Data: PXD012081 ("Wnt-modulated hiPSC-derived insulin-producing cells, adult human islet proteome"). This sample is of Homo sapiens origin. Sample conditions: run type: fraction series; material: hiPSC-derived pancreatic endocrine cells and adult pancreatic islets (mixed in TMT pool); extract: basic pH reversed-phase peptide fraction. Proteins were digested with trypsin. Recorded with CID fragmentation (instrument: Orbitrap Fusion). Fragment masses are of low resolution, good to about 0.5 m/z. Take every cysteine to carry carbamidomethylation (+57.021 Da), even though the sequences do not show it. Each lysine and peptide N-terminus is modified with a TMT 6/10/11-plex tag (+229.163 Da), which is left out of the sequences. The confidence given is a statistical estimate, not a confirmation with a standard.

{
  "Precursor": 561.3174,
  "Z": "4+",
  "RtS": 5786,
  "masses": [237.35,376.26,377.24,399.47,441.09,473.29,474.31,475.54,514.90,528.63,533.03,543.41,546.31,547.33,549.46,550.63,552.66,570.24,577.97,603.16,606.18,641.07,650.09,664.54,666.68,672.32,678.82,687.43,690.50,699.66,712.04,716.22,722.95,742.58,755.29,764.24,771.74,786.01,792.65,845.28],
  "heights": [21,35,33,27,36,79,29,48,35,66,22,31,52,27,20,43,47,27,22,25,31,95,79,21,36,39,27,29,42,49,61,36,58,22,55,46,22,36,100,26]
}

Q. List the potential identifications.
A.
1. RITIVENVGSVEGLAYHR, probability 98%

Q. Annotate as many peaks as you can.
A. 528.63 b7²⁺ | 546.31 y4 | 577.97 b8²⁺ | 650.09 b10²⁺ | 699.66 b11²⁺ | 716.22 y6 or y13²⁺ | 764.24 b12²⁺ | 792.65 b13²⁺ | 845.28 y7

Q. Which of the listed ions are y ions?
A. y4 and y7.

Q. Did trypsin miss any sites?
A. Cleavage did not occur after R1; the total is 1.

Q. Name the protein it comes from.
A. Prolow-density lipoprotein receptor-related protein 1 (LRP1, Q07954), residues 2275 to 2292.

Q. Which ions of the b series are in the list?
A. b7, b8, b10, b11, b12 and b13.